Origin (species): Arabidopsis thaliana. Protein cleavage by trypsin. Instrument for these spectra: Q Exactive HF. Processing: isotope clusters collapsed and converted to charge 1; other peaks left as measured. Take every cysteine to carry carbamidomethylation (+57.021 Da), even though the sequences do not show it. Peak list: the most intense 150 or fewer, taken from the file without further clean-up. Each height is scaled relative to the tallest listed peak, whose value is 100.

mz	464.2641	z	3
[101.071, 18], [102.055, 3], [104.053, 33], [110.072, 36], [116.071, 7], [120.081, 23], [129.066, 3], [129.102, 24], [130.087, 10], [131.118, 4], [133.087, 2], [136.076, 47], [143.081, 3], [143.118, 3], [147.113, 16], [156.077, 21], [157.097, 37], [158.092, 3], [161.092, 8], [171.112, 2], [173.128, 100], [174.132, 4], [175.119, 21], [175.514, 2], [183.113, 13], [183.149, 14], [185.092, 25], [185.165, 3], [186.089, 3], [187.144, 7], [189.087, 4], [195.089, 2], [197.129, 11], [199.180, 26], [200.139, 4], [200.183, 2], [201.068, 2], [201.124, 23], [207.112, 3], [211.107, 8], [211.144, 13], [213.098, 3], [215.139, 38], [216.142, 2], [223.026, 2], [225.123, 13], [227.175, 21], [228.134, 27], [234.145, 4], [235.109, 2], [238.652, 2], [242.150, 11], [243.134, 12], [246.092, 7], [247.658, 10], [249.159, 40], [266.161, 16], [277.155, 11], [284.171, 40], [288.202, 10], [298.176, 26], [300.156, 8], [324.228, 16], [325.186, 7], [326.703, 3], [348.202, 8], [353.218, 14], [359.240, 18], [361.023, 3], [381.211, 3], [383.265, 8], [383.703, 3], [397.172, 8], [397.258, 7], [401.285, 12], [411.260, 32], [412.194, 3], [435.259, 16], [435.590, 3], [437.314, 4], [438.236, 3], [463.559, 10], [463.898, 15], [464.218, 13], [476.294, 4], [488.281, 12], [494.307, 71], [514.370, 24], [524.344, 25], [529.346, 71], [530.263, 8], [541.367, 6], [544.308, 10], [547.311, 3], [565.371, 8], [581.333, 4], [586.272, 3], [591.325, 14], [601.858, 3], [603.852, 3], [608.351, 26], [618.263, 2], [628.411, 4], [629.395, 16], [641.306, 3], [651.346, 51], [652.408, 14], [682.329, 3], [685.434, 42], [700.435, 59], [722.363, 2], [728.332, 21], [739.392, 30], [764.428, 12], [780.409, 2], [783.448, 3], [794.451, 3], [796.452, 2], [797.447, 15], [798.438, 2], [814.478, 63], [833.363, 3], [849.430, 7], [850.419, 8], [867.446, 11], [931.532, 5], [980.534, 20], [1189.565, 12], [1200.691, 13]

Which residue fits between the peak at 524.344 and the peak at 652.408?
The two peaks differ by 128.064; this matches glutamine (Q), residue mass 128.059.

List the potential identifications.
SPLLLQMNPIHK [99%]

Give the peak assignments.
y4 (494.31) | y2 (284.17) | a2 (157.10) | immonium H (110.07) | immonium M (104.05) | b4 (411.26) | y6 (739.39) | b3 (298.18) | y5 (608.35) | b2 (185.09) | b5 (524.34) | y1-H2O (129.10) | y8 (980.53) | immonium Q (101.07) | y2-H2O (266.16) | PLL internal (324.23) | y1 (147.11) | y11³⁺ (435.26) | b6 (652.41) | y5-NH3 (591.33) | y7 (867.45) | y1-NH3 (130.09) | y4²⁺ (247.66) | a4 (383.27) | y7-NH3 (850.42) | PIH internal (348.20) | PLLLQ internal (565.37) | y3 (397.26) | NPI internal (325.19) | y4-H2O (476.29) | PLLL internal (437.31) | y11³⁺ 13C (435.59) | y9²⁺ (547.31) | y10²⁺ (603.85) | b7 (783.45) | y6-NH3 (722.36)